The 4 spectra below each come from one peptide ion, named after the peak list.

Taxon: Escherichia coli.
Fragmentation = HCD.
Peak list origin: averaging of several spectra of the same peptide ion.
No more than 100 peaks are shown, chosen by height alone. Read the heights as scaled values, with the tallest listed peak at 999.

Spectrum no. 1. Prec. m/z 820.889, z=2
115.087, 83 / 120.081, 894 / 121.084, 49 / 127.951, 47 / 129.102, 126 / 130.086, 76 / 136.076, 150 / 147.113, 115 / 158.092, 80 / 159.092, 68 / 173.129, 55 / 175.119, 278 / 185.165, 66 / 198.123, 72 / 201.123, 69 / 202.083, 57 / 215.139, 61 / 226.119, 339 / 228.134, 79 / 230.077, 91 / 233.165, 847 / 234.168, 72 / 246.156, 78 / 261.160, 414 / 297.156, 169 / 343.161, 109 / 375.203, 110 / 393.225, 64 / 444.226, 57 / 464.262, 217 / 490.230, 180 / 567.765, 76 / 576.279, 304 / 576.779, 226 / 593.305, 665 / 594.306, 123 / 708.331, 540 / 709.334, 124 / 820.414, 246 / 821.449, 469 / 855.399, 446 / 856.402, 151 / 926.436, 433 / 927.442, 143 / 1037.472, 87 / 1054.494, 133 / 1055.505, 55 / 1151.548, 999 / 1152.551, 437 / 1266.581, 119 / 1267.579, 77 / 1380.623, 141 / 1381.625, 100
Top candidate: FLNDPQAFN[Deamidated]EAFAR
Chance of being right: 99%
Could also be: none
Theoretical neutral mass: 1639.7631 Da
Bonds covered: 12 of 13
Organism: Escherichia coli
Order not shown by the fragments: F1-L2
Peak identities: Imm-F at 120.08 | Imm-F isotope at 121.08 | y1-NH3 at 158.09 | y1 at 175.12 | PQ-CO internal at 198.12 | ND-CO internal at 202.08 | PQ internal at 226.12 | LN internal at 228.13 | ND internal at 230.08 | a2 at 233.17 | a2 isotope at 234.17 | y2 at 246.16 | b2 at 261.16 | PQA internal at 297.16 | LND internal at 343.16 | b3 at 375.20 | y3 at 393.23 | PQAF internal at 444.23 | y4 at 464.26 | b4 at 490.23 | y10-NH3++ at 567.77 | y10++ at 576.28 | y10++ isotope at 576.78 | y5 at 593.31 | y5 isotope at 594.31 | y6 at 708.33 | y6 isotope at 709.33 | y7 at 855.40 | y7 isotope at 856.40 | y8 at 926.44 | y8 isotope at 927.44 | y9-NH3 at 1037.47 | y9 at 1054.49 | y9 isotope at 1055.51 | y10 at 1151.55 | y10 isotope at 1152.55 | y11 at 1266.58 | y11 isotope at 1267.58 | y12 at 1380.62 | y12 isotope at 1381.63

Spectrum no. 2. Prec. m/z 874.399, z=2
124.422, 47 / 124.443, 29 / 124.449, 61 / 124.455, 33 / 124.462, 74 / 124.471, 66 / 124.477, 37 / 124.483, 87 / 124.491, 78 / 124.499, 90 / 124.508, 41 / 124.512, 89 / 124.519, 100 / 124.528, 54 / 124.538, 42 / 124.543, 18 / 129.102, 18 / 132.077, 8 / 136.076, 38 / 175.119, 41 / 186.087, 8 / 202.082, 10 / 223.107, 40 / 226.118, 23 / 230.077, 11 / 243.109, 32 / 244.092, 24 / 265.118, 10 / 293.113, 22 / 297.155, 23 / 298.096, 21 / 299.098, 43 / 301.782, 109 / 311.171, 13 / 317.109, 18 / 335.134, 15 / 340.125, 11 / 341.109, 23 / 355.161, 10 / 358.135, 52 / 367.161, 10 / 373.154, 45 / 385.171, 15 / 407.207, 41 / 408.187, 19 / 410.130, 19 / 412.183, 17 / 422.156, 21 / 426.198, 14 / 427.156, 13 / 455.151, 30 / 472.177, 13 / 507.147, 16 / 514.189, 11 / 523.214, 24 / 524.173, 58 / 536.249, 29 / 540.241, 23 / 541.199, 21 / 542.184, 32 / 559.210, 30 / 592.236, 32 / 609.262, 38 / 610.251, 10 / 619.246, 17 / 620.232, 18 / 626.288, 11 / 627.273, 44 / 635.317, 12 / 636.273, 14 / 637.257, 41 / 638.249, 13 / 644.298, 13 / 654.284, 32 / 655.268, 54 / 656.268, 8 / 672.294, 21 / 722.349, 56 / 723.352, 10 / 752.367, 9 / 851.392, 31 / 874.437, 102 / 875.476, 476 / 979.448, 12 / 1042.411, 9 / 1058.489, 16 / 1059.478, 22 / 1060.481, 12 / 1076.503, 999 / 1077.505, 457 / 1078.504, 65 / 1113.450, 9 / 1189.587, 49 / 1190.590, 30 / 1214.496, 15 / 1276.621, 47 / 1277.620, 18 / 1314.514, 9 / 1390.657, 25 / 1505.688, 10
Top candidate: GGQDNSIPQESVETMR
Chance of being right: 99%
Could also be: none
Theoretical neutral mass: 1746.7843 Da
Bonds covered: 12 of 15
Organism: Escherichia coli
Order not shown by the fragments: G1-Q3, T14-M15
Peak identities: y1 at 175.12 | GQ internal at 186.09 | NS internal at 202.08 | PQ internal at 226.12 | DN internal at 230.08 | b3 at 243.11 | QD internal at 244.09 | DNS-H2O internal at 299.10 | DNS internal at 317.11 | b4-H2O at 340.13 | b4-NH3 at 341.11 | PQE internal at 355.16 | b4 at 358.14 | y3 at 407.21 | b5-NH3 at 455.15 | b5 at 472.18 | y4 at 536.25 | b6-H2O at 541.20 | b6-NH3 at 542.18 | b6 at 559.21 | y5 at 635.32 | a7 at 644.30 | b7-H2O at 654.28 | b7-NH3 at 655.27 | b7-NH3 isotope at 656.27 | b7 at 672.29 | y6 at 722.35 | y6 isotope at 723.35 | y7 at 851.39 | y8 at 979.45 | y9-H2O at 1058.49 | y9-NH3 at 1059.48 | y9-NH3 isotope at 1060.48 | y9 at 1076.50 | y9 isotope at 1077.51 | y9 2nd isotope at 1078.50 | y10 at 1189.59 | y10 isotope at 1190.59 | y11 at 1276.62 | y11 isotope at 1277.62 | y12 at 1390.66 | y13 at 1505.69

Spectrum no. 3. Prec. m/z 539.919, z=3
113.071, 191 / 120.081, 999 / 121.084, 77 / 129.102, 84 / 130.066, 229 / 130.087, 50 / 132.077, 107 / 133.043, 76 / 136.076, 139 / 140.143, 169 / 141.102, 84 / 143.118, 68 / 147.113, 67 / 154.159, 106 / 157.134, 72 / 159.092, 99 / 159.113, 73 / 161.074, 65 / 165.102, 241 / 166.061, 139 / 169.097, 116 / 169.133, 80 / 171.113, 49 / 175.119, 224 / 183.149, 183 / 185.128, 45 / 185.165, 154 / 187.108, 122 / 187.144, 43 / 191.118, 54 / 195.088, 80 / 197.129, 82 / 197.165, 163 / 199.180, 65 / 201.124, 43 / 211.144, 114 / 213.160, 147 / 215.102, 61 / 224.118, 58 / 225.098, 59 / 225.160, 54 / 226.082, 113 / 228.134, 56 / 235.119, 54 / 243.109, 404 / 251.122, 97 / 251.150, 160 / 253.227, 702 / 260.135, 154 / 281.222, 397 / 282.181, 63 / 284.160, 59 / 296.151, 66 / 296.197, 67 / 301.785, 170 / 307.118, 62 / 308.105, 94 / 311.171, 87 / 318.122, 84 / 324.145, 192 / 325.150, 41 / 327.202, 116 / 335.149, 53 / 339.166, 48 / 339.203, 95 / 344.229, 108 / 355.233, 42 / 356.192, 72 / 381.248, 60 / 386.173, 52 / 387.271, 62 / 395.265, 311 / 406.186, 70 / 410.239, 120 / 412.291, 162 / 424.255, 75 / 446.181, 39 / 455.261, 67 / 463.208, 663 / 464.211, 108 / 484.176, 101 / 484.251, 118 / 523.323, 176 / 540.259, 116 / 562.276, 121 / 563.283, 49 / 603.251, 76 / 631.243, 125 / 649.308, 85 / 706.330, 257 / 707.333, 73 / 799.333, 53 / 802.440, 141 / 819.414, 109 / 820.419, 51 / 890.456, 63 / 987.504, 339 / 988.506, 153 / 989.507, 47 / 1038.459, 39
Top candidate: FC[Carbamidomethyl]WHPALGSVGAC[Carbamidomethyl]R
Chance of being right: 99%
Could also be: none
Theoretical neutral mass: 1616.7340 Da
Bonds covered: 11 of 13
Organism: Escherichia coli
Order not shown by the fragments: F1-C2, W3-H4
Peak identities: Imm-F at 120.08 | Imm-F isotope at 121.08 | Imm-C(cam) at 133.04 | Imm-W at 159.09 | y1 at 175.12 | VGA internal at 228.13 | PAL internal at 282.18 | b4-H2O++ at 307.12 | b2 at 308.11 | y2-NH3 at 318.12 | y2 at 335.15 | PALG internal at 339.20 | y3 at 406.19 | y4-NH3 at 446.18 | y4 at 463.21 | y4 isotope at 464.21 | C[Carbamidomethyl]WH internal at 484.18 | y5 at 562.28 | y5 isotope at 563.28 | a4 at 603.25 | b4 at 631.24 | y6 at 649.31 | y7 at 706.33 | y7 isotope at 707.33 | b6 at 799.33 | y8 at 819.41 | y8 isotope at 820.42 | y9 at 890.46 | y10 at 987.50 | y10 isotope at 988.51 | y10 2nd isotope at 989.51 | b9-H2O at 1038.46

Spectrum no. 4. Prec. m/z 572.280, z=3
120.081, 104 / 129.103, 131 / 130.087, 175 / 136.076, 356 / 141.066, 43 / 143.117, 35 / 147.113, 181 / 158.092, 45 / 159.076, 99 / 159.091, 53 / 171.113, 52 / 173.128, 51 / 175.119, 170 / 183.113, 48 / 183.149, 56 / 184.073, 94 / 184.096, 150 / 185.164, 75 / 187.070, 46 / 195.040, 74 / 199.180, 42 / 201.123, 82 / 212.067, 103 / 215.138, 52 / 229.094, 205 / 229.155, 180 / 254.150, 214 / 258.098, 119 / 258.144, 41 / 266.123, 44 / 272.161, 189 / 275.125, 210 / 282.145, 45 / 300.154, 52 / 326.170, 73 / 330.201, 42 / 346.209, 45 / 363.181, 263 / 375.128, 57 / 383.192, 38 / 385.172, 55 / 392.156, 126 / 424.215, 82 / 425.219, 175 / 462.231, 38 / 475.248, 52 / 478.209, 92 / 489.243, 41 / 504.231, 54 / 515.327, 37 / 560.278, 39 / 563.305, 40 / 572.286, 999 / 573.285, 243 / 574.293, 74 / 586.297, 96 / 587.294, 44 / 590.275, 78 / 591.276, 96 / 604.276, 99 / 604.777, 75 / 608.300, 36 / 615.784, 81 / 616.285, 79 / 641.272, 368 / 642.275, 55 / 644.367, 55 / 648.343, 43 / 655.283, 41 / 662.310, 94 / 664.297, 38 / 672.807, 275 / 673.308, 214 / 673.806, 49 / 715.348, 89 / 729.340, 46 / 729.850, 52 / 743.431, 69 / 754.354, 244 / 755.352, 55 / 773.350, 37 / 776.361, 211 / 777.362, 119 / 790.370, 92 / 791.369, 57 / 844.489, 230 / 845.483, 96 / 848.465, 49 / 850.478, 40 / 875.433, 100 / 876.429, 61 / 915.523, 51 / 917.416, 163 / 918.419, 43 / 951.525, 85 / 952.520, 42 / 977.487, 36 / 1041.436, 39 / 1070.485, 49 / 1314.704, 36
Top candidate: GEPIDAQTLQAEESAR
Chance of being right: 90%
Could also be: none
Theoretical neutral mass: 1713.8170 Da
Bonds covered: 6 of 15
Organism: Escherichia coli
Order not shown by the fragments: G1-E2, P3-L9, E13-A15
Peak identities: y1-NH3 at 158.09 | a2 at 159.08 | y1 at 175.12 | b2 at 187.07 | y4 at 462.23 | p+++ at 572.29 | y5 at 591.28 | y6 at 662.31 | y7-NH3 at 773.35 | y7 at 790.37 | y7 isotope at 791.37